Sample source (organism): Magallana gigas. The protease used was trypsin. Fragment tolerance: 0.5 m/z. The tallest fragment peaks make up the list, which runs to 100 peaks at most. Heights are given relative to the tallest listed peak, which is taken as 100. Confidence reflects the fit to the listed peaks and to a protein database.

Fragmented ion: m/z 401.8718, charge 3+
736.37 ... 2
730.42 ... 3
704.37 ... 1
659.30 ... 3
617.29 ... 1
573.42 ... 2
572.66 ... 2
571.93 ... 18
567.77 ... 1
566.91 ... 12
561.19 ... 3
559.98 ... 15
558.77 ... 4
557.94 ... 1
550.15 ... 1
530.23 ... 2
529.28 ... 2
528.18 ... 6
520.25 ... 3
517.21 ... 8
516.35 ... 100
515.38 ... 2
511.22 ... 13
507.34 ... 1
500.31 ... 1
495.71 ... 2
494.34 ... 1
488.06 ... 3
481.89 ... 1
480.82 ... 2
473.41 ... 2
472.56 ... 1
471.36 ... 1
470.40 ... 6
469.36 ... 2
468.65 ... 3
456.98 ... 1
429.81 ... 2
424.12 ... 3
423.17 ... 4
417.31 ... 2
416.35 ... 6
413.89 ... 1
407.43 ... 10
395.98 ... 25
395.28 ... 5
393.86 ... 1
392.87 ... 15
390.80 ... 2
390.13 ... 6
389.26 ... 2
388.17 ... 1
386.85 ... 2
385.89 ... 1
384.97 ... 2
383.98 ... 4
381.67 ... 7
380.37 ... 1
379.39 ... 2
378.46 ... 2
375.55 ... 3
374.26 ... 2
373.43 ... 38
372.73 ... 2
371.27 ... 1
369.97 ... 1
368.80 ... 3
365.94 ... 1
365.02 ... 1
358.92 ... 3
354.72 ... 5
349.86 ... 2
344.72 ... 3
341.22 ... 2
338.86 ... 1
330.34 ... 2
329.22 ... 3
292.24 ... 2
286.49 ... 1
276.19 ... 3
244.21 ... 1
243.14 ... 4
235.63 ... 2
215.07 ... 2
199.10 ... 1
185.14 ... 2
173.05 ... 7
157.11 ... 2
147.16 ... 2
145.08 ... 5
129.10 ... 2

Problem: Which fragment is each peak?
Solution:
mz,ion
276.19,y_2
373.43,y_3
516.35,y_9++
566.91,y_10++
173.05,b_2
407.43,b_8-H2O++
145.08,a_2
395.98,prec-H2O+++
374.26,y_3 isotope

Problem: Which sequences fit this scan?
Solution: ATWGATKDPEK (secure, 99%)

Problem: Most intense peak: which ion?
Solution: m/z: 516.35 | Ion: y_9++ | Description: the last 9 residues (WGATKDPEK), charge 2+

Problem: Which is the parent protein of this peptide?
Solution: Calreticulin (A0A8W8KPL5), residues 373 to 383; number of other genes with the same peptide: 4.